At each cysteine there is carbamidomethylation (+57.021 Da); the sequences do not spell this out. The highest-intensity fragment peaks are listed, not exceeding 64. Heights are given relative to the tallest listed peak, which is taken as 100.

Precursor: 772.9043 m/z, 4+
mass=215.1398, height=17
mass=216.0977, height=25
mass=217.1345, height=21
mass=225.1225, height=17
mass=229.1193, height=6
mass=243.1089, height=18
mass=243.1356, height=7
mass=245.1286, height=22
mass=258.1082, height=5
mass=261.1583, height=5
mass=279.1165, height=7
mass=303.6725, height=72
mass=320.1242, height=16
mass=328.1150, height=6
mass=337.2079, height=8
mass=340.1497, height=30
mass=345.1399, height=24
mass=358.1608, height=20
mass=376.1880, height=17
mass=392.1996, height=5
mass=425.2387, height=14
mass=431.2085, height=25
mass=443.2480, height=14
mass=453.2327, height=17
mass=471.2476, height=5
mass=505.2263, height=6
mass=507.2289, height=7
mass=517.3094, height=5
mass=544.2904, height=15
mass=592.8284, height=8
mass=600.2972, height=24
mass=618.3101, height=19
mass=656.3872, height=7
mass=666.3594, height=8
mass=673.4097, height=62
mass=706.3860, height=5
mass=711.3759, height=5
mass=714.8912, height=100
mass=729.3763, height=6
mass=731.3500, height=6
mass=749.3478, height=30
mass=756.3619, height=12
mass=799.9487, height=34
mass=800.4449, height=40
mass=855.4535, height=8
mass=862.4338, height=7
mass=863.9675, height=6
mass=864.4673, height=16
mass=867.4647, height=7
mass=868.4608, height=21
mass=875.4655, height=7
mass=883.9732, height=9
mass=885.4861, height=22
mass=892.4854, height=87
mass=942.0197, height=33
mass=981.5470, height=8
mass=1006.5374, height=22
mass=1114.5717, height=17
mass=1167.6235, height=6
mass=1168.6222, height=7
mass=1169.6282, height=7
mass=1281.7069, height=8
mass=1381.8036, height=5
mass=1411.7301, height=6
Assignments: 215.1398 is a2, 216.0977 is int. SQ, 217.1345 is int. PF-28, 225.1225 is b2-18, 229.1193 is int. LD, 243.1089 is int. GQG, 243.1356 is b2, 245.1286 is int. PF, 258.1082 is int. QE, 261.1583 is int. LF, 279.1165 is int. FM, 337.2079 is y6^2, 340.1497 is b3-18, 345.1399 is int. SQE, 358.1608 is b3, 376.1880 is int. DLF, 392.1996 is int. LFM, 431.2085 is int. PFW, 443.2480 is y8^2, 453.2327 is b4-18, 471.2476 is b4, 507.2289 is int. DLFM, 544.2904 is int. LPFW, 592.8284 is y10^2, 600.2972 is b5-18, 618.3101 is b5, 656.3872 is y6-17, 666.3594 is y11^2, 673.4097 is y6, 706.3860 is y12-17^2, 714.8912 is y12^2, 731.3500 is b6-18, 749.3478 is b6, 799.9487 is y14^2, 800.4449 is y14^2 isotope, 855.4535 is y15-17^2, 862.4338 is b7, 863.9675 is y15^2, 867.4647 is y8-18, 868.4608 is y8-17, 883.9732 is y16-17^2, 885.4861 is y8, 892.4854 is y16^2, 942.0197 is y17^2, 981.5470 is y9-17, 1006.5374 is y18^2, 1167.6235 is y10-17, 1168.6222 is y10-17 isotope, 1169.6282 is y10-17 2nd isotope, 1411.7301 is y12-17
Candidate sequences: {"ELDLFMISQEVGQGLPFWLPDGATIRR": 0.99}
Modifications: none
Mass error: +0.9 ppm
Backbone bonds with an ion: 16 of 26
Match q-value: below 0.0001
Source protein: Threonine--tRNA ligase (thrS, Q8DT12)
Observed mass: 3087.588 Da

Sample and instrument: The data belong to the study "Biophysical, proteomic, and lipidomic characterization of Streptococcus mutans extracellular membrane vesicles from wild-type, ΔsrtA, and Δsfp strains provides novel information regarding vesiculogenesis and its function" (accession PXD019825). Species sampled: Streptococcus mutans serotype C. Conditions of this sample: material: cytoplasmic membrane; medium: Terleckyj defined medium; genotype: wild type. The peptides result from digestion with trypsin. Tandem mass spectra were obtained on Q Exactive HF.